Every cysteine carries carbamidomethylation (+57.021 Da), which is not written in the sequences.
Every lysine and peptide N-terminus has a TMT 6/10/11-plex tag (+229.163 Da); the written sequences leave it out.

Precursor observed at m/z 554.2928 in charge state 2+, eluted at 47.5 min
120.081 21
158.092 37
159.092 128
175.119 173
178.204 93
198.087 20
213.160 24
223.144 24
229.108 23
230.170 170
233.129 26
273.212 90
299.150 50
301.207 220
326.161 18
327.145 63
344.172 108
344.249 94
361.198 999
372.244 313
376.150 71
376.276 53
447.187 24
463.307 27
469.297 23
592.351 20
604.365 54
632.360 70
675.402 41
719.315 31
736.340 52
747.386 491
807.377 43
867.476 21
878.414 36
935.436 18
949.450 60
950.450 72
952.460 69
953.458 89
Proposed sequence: AAPYDWR
Confidence: 99%
Error: -0.1 ppm; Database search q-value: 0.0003; Protein match: Phosphatidylcholine-sterol acyltransferase (Lcat, P16301); Protein positions: 165-171; Taxon: Mus musculus; Neutral mass: 1106.571 Da
Peak labels:
mz,ion
175.119,y1
361.198,y2
736.340,y5
807.377,y6
301.207,b1
372.244,b2
469.297,b3
632.360,b4
747.386,b5
158.092,y1-NH3
344.172,y2-NH3
719.315,y5-NH3
273.212,a1
344.249,a2
604.365,a4
376.150,internal PYD
447.187,internal APYD
159.092,Imm-W
230.170,tag ion

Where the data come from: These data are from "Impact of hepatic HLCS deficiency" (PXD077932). The sample was prepared from Mus musculus. Sample details: run type: fraction series; material: liver; genotype: Hlcs floxed; time: 24 h fasted; tmt mix: eGFP-injected control and iCre-injected Hlcs liver knockout; fraction: 15. Proteins were subjected to digestion with trypsin. The mass spectrometer used was Orbitrap Fusion Lumos, with HCD as the fragmentation method.